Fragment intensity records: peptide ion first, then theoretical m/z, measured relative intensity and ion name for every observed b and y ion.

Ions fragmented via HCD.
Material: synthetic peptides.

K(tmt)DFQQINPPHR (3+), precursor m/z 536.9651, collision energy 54
175.119	340	y1
205.119	20	y3²⁺
312.178	50	y2
409.231	150	y3
473.292	999	b2
506.283	210	y4
620.361	120	b3
733.410	20	y6
748.419	60	b4

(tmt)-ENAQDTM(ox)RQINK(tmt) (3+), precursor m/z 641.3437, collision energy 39
359.213	500	b1
376.276	420	y1
444.285	180	y5²⁺
490.319	859	y2
544.293	300	b3
568.326	340	y7²⁺
603.403	400	y3
625.840	20	y8²⁺
672.351	240	b4
731.461	280	y4
782.409	20	y11²⁺
787.378	999	b5
888.426	100	b6

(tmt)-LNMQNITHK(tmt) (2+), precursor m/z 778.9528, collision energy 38
343.254	160	b1
376.276	999	y1
457.297	180	b2
513.335	240	y2
588.338	80	b3
607.829	20	y8²⁺
614.382	210	y3
716.396	130	b4
727.466	60	y4
830.439	200	b5
841.509	60	y5
943.523	90	b6
969.568	20	y6
1044.571	90	b7
1214.651	30	y8

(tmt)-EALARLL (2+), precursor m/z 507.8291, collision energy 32
132.102	90	y1
245.186	170	y2
359.213	230	b1
385.740	999	b5²⁺
430.250	170	b2
442.282	140	b6²⁺
472.324	90	y4
543.334	430	b3
585.408	40	y5
614.371	280	b4
656.445	260	y6

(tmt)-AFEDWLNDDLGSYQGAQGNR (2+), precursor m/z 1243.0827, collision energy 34
175.119	60	y1
301.207	230	b1
346.183	40	y3
448.276	190	b2
577.318	220	b3
602.300	70	y6
692.345	999	b4
878.425	240	b5
893.422	50	y8
991.509	150	b6
1037.476	140	y10
1105.552	50	b7
1150.560	450	y11
1220.578	160	b8
1265.587	290	y12
1335.605	220	b9
1380.614	50	y13
1494.657	70	y14
1607.741	50	y15
1793.820	160	y16

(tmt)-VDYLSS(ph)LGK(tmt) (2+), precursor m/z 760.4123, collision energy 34
329.239	290	b1
376.276	490	y1
433.297	280	y2
444.266	999	b2
546.381	320	y3
607.329	410	b3
807.445	140	b5

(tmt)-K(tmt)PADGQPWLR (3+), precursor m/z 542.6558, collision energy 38
175.119	430	y1
286.171	20	y4²⁺
288.203	30	y2
294.218	450	b1²⁺
342.744	20	b2²⁺
378.263	60	b3²⁺
435.776	769	b4²⁺
464.287	110	b5²⁺
474.282	20	y3
520.270	30	y9²⁺
528.316	999	b6²⁺
571.335	170	y4
576.843	140	b7²⁺
587.428	110	b1
669.882	140	b8²⁺
699.394	80	y5
726.424	90	b9²⁺
756.415	460	y6
870.545	10	b4
871.442	60	y7
942.479	50	y8
1039.532	300	y9
1055.625	40	b6

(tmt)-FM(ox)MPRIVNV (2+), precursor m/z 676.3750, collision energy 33
118.086	60	y1
232.129	689	y2
331.198	90	y3
377.239	999	b1
454.738	400	b5²⁺
511.280	130	b6²⁺
524.274	360	b2
560.814	270	b7²⁺
617.836	549	b8²⁺
655.315	669	b3
697.436	599	y6
828.476	390	y7
975.511	190	y8